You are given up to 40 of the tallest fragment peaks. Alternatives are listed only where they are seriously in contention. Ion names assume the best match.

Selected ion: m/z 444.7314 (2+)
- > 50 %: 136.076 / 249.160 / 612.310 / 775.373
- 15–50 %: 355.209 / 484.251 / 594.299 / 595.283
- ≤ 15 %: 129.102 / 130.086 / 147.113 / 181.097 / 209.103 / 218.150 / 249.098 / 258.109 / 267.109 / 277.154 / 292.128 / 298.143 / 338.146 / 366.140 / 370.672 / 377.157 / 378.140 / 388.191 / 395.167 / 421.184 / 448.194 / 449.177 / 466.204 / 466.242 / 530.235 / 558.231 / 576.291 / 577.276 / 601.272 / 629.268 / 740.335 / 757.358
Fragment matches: 129.102 y1-H2O, 130.086 y1-NH3, 136.076 immonium Y, 147.113 y1, 209.103 HA internal, 218.150 y2, 249.098 EH-H2O internal, 249.160 a2, 258.109 QE internal, 267.109 EH internal, 277.154 b2, 292.128 YQ internal, 298.143 y5-NH3++, 338.146 EHA internal, 355.209 y3, 377.157 QEH-H2O internal, 388.191 y6++, 395.167 QEH internal, 466.204 QEHA internal, 466.242 y4-H2O, 484.251 y4, 558.231 YQEH internal, 594.299 y5-H2O, 595.283 y5-NH3, 612.310 y5, 757.358 y6-H2O, 775.373 y6
Matches:
- LYQEHAK (prob. 0.99)
Monoisotopic mass: 887.4501 Da
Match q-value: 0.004
Measured neutral mass: 887.448 Da

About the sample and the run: Derived from Homo sapiens. The sample: strain: HEK293T; material: cells; extract: in-gel tryptic digest of gel slices. The digesting enzyme was trypsin. MS/MS on Orbitrap Fusion, fragmentation by HCD.